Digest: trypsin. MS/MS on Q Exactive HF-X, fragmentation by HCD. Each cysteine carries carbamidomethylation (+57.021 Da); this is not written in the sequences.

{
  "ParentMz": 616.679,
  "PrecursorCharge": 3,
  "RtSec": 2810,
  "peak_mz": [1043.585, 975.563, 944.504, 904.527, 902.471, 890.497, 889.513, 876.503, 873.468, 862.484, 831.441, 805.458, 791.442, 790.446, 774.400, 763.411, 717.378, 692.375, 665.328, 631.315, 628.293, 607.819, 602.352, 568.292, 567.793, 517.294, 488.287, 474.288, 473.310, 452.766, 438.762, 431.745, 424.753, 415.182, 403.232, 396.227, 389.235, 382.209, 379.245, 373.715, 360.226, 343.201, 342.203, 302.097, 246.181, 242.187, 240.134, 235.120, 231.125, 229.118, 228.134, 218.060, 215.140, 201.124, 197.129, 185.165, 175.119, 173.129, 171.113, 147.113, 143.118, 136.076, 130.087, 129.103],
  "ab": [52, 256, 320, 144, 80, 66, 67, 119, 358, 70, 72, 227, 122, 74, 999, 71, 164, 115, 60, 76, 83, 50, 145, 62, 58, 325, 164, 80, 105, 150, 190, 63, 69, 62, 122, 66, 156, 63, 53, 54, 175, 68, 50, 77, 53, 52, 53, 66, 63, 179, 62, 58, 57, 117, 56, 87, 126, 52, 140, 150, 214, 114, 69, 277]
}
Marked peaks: {"147.113": "y1 +K", "246.181": "y2 +V", "360.226": "y3 +N", "473.310": "y4 +I", "602.352": "y5 +E", "717.378": "y6 +D", "774.400": "y7 +G", "873.468": "y8 +V", "944.504": "y9 +A", "242.187": "b2 +IK", "379.245": "b3 +H", "692.375": "b6 +PSE", "805.458": "b7 +I", "403.232": "b7²⁺", "904.527": "b8 +V", "452.766": "b8²⁺", "975.563": "b9 +A", "488.287": "b9²⁺", "129.103": "y1-H2O", "130.087": "y1-NH3", "343.201": "y3-NH3", "143.118": "int(VA-CO)", "171.113": "int(VA)", "228.134": "int(IN)", "235.120": "int(HP)", "302.097": "int(GDE)", "342.203": "int(EIV)", "415.182": "int(GDEI)"}
Assignment: IKHPSEIVAVGDEINVK
Assignment confidence: 0.99
Elemental formula: C82H138N22O26
Explained intensity: 60%
Bonds covered: 13 of 16
Residues the ladder does not order: I1-K2, P4-E6